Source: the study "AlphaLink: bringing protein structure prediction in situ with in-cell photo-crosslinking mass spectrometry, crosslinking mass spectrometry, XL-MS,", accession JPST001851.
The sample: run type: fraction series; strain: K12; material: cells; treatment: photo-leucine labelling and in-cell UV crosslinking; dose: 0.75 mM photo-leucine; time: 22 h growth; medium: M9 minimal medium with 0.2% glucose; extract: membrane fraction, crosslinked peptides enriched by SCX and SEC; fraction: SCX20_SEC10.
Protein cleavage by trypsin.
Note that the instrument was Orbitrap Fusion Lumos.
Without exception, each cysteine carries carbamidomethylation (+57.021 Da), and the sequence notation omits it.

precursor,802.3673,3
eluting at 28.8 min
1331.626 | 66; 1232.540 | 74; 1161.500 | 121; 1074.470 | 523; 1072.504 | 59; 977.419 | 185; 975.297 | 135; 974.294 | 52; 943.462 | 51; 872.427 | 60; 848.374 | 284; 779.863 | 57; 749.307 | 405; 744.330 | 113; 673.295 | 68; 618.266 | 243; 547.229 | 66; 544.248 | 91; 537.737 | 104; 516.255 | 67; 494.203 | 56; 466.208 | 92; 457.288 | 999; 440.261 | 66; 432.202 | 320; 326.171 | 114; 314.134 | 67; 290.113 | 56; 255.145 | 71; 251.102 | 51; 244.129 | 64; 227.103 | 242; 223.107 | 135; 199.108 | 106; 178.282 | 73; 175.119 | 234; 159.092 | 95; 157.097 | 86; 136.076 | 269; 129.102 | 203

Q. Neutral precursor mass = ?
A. 2404.080 Da, i.e. (m/z − 1.00728) × 3.

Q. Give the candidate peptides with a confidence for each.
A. GVSYHEAKAETASPEVMADCPR [very high, 99%]

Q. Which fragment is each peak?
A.
  129.102 a2
  136.076 imm Y
  157.097 b2
  175.119 y1
  199.108 internal PE-CO
  223.107 internal SY-CO
  227.103 internal PE
  244.129 b3
  251.102 internal SY
  255.145 y2-NH3
  314.134 internal SPE
  326.171 internal PEV
  432.202 y3
  516.255 a5
  537.737 y9²⁺
  544.248 b5
  547.229 y4
  618.266 y5
  673.295 b6
  744.330 b7
  749.307 y6
  848.374 y7
  872.427 b8
  943.462 b9
  977.419 y8
  1072.504 b10
  1074.470 y9
  1161.500 y10
  1232.540 y11
  1331.626 b13

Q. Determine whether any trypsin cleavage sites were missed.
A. It contains 1, located after K8.